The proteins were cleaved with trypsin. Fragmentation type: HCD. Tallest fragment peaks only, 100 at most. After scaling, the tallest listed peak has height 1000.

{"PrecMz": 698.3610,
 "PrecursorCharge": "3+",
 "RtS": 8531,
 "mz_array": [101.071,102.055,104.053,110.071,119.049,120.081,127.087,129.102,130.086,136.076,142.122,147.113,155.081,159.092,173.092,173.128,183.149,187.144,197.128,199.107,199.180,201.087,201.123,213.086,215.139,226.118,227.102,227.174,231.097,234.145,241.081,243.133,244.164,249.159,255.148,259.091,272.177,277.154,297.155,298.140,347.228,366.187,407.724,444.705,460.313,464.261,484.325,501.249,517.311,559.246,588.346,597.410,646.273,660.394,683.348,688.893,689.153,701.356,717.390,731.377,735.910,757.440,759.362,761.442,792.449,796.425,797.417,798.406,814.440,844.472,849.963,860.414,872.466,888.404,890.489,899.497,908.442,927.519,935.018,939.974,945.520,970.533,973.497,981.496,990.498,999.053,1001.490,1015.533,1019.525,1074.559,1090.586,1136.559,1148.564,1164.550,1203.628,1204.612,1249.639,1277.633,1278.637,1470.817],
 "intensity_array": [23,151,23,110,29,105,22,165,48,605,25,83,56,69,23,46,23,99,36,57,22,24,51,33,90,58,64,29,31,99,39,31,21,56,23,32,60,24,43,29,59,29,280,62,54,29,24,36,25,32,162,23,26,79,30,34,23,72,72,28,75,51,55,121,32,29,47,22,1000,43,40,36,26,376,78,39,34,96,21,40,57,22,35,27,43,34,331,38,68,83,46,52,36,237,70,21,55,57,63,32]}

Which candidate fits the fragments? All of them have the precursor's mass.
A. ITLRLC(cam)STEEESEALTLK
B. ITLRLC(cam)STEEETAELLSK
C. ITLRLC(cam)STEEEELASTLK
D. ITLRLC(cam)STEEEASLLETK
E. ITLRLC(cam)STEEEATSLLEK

Candidate B, ITLRLC(cam)STEEETAELLSK.

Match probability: 99%
Ion assignments:
102.055: Imm-E
129.102: y1-18
130.086: y1-17
147.113: y1
187.144: a2
197.128: b2-18
215.139: b2
234.145: y2
347.228: y3
460.313: y4
464.261: b8-18^2
484.325: b4
597.410: b5
660.394: y6
757.440: b6
761.442: y7
844.472: b7
872.466: y8-18
890.489: y8
939.974: y16^2
945.520: b8
981.496: y17-18^2
990.498: y17^2
1019.525: y9
1074.559: b9
1148.564: y10